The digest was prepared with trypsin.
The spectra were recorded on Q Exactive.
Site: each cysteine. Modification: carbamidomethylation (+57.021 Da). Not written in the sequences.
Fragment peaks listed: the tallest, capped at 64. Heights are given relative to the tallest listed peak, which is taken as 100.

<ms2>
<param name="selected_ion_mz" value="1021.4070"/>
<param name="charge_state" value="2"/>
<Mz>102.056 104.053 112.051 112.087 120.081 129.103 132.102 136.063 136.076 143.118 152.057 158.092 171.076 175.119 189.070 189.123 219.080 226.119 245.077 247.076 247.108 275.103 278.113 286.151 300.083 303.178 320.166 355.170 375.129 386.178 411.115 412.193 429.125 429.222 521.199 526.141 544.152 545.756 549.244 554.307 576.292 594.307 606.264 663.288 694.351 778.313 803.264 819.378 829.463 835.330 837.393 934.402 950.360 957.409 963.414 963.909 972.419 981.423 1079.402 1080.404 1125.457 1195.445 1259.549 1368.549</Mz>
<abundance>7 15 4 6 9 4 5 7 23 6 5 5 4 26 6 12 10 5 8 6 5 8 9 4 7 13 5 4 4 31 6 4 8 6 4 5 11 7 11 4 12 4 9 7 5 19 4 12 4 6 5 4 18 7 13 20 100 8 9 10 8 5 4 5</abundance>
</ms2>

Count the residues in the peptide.
16 residues.

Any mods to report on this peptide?
Yes, specifically acetylation on the N-terminus and phosphorylation on S14.

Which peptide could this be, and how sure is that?
(ac)-SYNNFGERDNEFGS(ph)QR (confident, 99%)

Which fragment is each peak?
[(102.056, "a1+"), (112.087, "R-NH3 immonium"), (120.081, "F immonium"), (136.076, "Y immonium"), (158.092, "y1-NH3+"), (175.119, "y1+"), (275.103, "b2-H2O+"), (278.113, "int. YN"), (286.151, "y2-NH3+"), (303.178, "y2+"), (386.178, "int. RDN"), (429.222, "y4-H3PO4+"), (521.199, "b4+"), (545.756, "y9-H3PO4++"), (576.292, "y5-H3PO4+"), (778.313, "b13-NH3++"), (819.378, "y7-H3PO4+"), (934.402, "y8-H3PO4+"), (972.419, "precursor-H3PO4++"), (1125.457, "b9+"), (1368.549, "b11+")]

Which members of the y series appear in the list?
y1 and y2.